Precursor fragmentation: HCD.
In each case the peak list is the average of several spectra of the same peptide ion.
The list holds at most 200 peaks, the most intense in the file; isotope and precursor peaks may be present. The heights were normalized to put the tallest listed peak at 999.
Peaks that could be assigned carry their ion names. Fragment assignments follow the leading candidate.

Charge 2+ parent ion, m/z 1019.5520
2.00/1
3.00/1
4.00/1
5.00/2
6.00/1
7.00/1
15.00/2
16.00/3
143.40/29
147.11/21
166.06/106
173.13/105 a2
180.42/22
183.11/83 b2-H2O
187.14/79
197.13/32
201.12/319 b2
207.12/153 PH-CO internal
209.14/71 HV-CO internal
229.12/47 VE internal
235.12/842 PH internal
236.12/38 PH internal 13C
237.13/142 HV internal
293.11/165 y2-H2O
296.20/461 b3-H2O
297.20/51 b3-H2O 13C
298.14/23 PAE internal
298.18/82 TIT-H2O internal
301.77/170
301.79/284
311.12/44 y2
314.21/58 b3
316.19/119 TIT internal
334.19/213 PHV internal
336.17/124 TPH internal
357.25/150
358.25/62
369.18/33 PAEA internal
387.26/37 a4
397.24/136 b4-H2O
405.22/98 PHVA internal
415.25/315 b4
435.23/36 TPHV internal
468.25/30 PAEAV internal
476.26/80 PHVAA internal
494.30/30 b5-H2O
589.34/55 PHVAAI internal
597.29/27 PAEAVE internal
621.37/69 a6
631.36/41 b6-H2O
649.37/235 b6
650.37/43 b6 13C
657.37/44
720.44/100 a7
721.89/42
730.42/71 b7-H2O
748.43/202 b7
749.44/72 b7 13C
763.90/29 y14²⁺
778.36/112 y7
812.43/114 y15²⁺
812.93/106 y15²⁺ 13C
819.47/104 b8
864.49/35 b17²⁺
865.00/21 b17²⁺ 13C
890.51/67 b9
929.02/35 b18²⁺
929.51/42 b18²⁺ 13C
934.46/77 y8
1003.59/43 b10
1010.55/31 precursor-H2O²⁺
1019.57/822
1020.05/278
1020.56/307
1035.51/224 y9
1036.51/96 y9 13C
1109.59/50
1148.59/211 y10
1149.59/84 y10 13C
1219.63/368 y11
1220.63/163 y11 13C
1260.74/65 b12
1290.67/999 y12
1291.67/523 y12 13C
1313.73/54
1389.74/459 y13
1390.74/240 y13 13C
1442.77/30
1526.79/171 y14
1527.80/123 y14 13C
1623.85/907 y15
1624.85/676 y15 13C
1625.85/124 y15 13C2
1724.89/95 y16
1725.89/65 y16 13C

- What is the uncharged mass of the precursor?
  Evaluating 2 × (m/z − 1.00728) gives 2037.089 Da.

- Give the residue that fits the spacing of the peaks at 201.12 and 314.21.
  A residue mass of 113.08, that of leucine or isoleucine (L/I), matches the observed gap of 113.09.

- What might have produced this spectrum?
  {"VTITPHVAAITRPAEAVEY": "almost certain"}

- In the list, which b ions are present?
  b2, b3, b4, b6, b7, b8, b9, b10, b12, b17 and b18.

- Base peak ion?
  At m/z 1290.67 the ion is y12, which denotes the last 12 residues (AAITRPAEAVEY), charge 1+.

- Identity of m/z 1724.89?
  Assignment for m/z 1724.89: y16, i.e. the last 16 residues (TPHVAAITRPAEAVEY), charge 1+.

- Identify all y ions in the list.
  y2, y7, y8, y9, y10, y11, y12, y13, y14, y15 and y16.